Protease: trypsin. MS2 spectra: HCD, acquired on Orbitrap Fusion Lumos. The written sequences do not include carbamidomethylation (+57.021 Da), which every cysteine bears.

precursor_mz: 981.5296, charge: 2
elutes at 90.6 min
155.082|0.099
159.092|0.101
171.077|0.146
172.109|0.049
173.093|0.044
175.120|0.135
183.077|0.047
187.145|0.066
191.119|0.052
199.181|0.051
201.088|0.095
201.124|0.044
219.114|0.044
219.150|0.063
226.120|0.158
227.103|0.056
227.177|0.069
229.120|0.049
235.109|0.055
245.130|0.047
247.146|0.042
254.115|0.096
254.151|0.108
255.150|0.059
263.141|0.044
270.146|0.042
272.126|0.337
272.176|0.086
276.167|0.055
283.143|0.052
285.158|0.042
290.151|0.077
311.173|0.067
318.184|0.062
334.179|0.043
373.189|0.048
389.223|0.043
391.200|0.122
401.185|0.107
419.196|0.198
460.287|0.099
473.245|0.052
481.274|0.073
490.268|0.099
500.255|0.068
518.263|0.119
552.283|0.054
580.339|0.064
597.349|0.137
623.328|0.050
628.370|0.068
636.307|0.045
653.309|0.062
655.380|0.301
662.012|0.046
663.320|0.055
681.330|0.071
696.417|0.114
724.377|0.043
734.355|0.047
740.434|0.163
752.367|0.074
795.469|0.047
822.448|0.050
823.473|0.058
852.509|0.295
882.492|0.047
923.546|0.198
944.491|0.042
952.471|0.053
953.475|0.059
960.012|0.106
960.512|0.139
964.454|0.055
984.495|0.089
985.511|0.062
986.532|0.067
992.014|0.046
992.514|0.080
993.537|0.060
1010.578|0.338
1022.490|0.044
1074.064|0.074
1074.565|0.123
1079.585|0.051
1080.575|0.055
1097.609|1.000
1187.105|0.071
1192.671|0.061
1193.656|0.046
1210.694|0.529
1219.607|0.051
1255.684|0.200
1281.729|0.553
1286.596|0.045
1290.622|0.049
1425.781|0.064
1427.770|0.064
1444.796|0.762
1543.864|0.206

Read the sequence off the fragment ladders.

Given a precursor m/z of 981.5296 and a charge of 2+, the neutral mass equals 1961.045 Da.

The y series is read from the C-terminus and starts from water plus a proton (19.018):
y1 175.120: +156.102 = R
y2 276.167: +101.047 = T
y4 460.287: +184.120 = a gap consistent with A + L/I
y5 597.349: +137.062 = H
y6 696.417: +99.068 = V
y? 852.509: +156.092 = a gap consistent with R, or G + V
y? 923.546: +71.037 = A
y? 1010.578: +87.032 = S
y? 1097.609: +87.031 = S
y? 1210.694: +113.085 = L/I
y? 1281.729: +71.035 = A
y? 1444.796: +163.067 = Y
y? 1543.864: +99.068 = V
How far from the last y ion to MH+? 418.19 = a gap, not read here

b ladder, starting at 1.007 for a proton, read from the N-terminus:
b2 201.088: +200.081 = a gap consistent with A + E
b3 272.126: +71.038 = A
b4 419.196: +147.070 = F
b5 518.263: +99.067 = V
b6 681.330: +163.067 = Y
b7 752.367: +71.037 = A

From these steps alone: [gap 200.081]AFVYALSSA[gap 156.092]VH[gap 184.120]TR. Leu and Ile weigh the same, so both are written L.

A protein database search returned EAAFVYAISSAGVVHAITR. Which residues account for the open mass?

200.081 = EA (calculated 200.080)
156.092 = GV (calculated 156.090)
184.120 = AI (calculated 184.121)
Its calculated mass is 1961.037 Da, and the precursor gives 1961.045.

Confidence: very strong
Annotation: 173.09 -> a_2 | 175.12 -> y_1 | 183.08 -> b_2-H2O | 191.12 -> internal AF-CO | 201.09 -> b_2 | 201.12 -> internal IS | 219.11 -> internal AF | 219.15 -> internal FV-CO | 235.11 -> internal YA | 247.15 -> internal FV | 254.12 -> b_3-H2O | 263.14 -> internal VY | 272.13 -> b_3 | 276.17 -> y_2 | 290.15 -> internal AAF | 318.18 -> internal AFV | 334.18 -> internal VYA | 389.22 -> internal AAFV | 391.20 -> a_4 | 401.19 -> b_4-H2O | 419.20 -> b_4 | 460.29 -> y_4 | 490.27 -> a_5 | 500.26 -> b_5-H2O | 518.26 -> b_5 | 597.35 -> y_5 | 663.32 -> b_6-H2O | 681.33 -> b_6 | 696.42 -> y_6 | 734.36 -> b_7-H2O | 752.37 -> b_7 | 852.51 -> y_8 | 923.55 -> y_9 | 1010.58 -> y_10 | 1080.58 -> y_11-NH3 | 1097.61 -> y_11 | 1210.69 -> y_12 | 1281.73 -> y_13 | 1427.77 -> y_14-NH3 | 1444.80 -> y_14 | 1543.86 -> y_15